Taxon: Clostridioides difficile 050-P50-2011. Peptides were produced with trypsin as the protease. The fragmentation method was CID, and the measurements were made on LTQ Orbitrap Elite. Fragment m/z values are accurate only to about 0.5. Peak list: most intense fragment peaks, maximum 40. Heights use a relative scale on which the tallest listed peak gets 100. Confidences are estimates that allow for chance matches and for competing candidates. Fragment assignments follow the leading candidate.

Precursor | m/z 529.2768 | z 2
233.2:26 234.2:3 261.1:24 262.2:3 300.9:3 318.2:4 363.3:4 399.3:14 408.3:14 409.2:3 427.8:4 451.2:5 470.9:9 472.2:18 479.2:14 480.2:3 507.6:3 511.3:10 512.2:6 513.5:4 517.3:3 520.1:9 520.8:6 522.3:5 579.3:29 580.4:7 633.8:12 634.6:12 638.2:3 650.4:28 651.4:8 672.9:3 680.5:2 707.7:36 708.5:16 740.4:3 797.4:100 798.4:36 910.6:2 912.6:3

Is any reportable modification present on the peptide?
No modifications to list.

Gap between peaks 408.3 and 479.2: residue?
The peaks are 70.9 apart, matching alanine (A) with residue mass 71.0.

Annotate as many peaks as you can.
233.2 (a2), 261.1 (y2 or b2), 318.2 (y3), 399.3 (y8^2+), 408.3 (b3), 409.2 (b3 M+1), 451.2 (a4), 479.2 (b4), 480.2 (b4 M+1), 520.1 (precursor-H2O^2+), 522.3 (y5), 579.3 (y6), 580.4 (y6 M+1), 650.4 (y7), 651.4 (y7 M+1), 740.4 (b7), 797.4 (y8), 798.4 (y8 M+1)

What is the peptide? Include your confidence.
FLFAGGFGNK - very strong, 99%

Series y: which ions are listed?
y3, y5, y6, y7 and y8.

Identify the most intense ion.
m/z 797.4: y8, the last 8 residues (FAGGFGNK), charge 1+.

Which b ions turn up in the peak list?
b3, b4 and b7.